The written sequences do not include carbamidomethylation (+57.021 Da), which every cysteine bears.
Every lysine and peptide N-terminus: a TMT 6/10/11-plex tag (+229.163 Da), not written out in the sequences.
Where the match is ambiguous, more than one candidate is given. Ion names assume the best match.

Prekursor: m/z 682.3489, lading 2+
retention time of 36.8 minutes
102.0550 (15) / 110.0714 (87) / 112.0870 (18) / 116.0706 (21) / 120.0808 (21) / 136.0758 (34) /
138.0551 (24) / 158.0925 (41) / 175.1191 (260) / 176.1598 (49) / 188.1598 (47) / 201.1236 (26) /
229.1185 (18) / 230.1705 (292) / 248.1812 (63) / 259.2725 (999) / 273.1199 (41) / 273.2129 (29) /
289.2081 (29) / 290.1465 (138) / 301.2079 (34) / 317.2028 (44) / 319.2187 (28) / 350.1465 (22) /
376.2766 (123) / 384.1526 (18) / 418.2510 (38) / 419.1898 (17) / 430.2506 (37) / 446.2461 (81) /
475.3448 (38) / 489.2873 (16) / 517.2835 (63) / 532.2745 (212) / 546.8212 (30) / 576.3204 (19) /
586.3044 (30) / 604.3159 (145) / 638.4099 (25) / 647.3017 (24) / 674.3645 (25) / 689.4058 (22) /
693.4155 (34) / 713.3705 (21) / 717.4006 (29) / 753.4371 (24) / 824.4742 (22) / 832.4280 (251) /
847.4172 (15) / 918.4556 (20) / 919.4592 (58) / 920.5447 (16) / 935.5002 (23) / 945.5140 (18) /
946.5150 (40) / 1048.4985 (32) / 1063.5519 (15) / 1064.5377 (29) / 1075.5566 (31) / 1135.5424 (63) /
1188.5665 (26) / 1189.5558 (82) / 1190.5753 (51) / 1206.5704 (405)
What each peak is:
* 102.0550 = imm. E
* 112.0870 = imm. R-NH3
* 158.0925 = y1-NH3
* 175.1191 = y1
* 230.1705 = whole tag
* 273.1199 = y2-NH3
* 289.2081 = a1
* 290.1465 = y2
* 317.2028 = b1
* 418.2510 = a2
* 419.1898 = y3
* 446.2461 = b2
* 489.2873 = a3
* 517.2835 = b3
* 532.2745 = y4
* 576.3204 = a4
* 586.3044 = b4-H2O
* 604.3159 = b4
* 647.3017 = y5
* 689.4058 = a5
* 717.4006 = b5
* 832.4280 = b6
* 847.4172 = y7
* 918.4556 = y8
* 945.5140 = b7
Best match: SEASIDLEDR
ID confidence: secure
Modifications: only the fixed ones | Formula: C53[13C]4H95N14[15N]O23 | Cleavages seen: 9 of 9 | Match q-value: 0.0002 | From protein: D-alanine aminotransferase (dat, O07597) | Residues: 13-22 | Protein's organism: Bacillus subtilis

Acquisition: The sample was sourced from Bacillus subtilis PY79. The sample: strain: PY79; material: mature spores; extract: high pH reversed-phase peptide fraction; fraction: 1. The digest was prepared with trypsin. The instrument in this experiment was Orbitrap Fusion.